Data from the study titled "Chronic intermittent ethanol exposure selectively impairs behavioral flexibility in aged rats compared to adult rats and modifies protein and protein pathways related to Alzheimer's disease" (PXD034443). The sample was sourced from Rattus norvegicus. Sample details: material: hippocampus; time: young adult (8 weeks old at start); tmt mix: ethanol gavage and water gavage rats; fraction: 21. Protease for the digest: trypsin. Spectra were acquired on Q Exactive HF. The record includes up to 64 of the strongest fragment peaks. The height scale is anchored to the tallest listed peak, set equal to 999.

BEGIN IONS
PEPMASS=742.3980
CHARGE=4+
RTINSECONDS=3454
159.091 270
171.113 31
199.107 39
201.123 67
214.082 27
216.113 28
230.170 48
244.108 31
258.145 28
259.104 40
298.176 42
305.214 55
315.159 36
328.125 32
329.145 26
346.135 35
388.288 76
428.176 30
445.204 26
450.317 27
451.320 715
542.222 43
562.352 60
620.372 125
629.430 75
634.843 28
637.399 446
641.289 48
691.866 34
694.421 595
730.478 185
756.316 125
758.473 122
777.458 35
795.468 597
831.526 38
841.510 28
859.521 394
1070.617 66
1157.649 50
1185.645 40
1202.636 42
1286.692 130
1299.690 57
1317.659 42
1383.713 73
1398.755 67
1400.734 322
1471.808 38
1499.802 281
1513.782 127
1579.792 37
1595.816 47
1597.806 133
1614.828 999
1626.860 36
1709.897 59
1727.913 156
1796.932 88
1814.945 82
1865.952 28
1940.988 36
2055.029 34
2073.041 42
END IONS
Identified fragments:
- 159.091: Imm-W
- 171.113: a2+
- 199.107: b2+
- 201.123: internal IS
- 216.113: internal GW-CO
- 244.108: internal GW
- 258.145: internal GVT
- 259.104: internal SGGG
- 298.176: b3+
- 305.214: tag ion
- 329.145: internal NVD
- 428.176: internal EPNS
- 451.320: y1+
- 542.222: internal PNSEN
- 562.352: internal K[+304.2071]E
- 620.372: y2-NH3+
- 629.430: internal PVK[+304.2071]
- 634.843: b9-H2O++
- 637.399: y2+
- 641.289: internal PNSENV
- 691.866: b10-H2O++
- 694.421: y3+
- 730.478: b4+
- 758.473: internal PVK[+304.2071]E
- 777.458: y4-H2O+
- 795.468: y4+
- 831.526: a5+
- 841.510: b5-H2O+
- 859.521: b5+
- 1070.617: b7+
- 1157.649: b8+
- 1286.692: b9+
- 1383.713: b10-NH3+
- 1400.734: b10+
- 1471.808: a11+
- 1499.802: b11+
- 1597.806: b12-NH3+
- 1614.828: b12+
- 1709.897: b13-H2O+
- 1727.913: b13+
- 1796.932: b14-H2O+
- 1814.945: b14+
- 1940.988: b16-H2O+
- 2055.029: b18-H2O+
- 2073.041: b18+
Likeliest peptide: TPVK[+304.2071]EPNSENVDISSGGGVTGWK[+304.2071] [0.99]
PTMs: a TMTpro tag on K4 and a TMTpro tag on K23
Molecular formula: C117[13C]14H210N30[15N]4O43
Calculated monoisotopic mass: 2965.5642 Da
Mass error: -0.4 ppm
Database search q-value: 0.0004
Residues the ladder does not order: T1-P2, P6-N7, S15-G18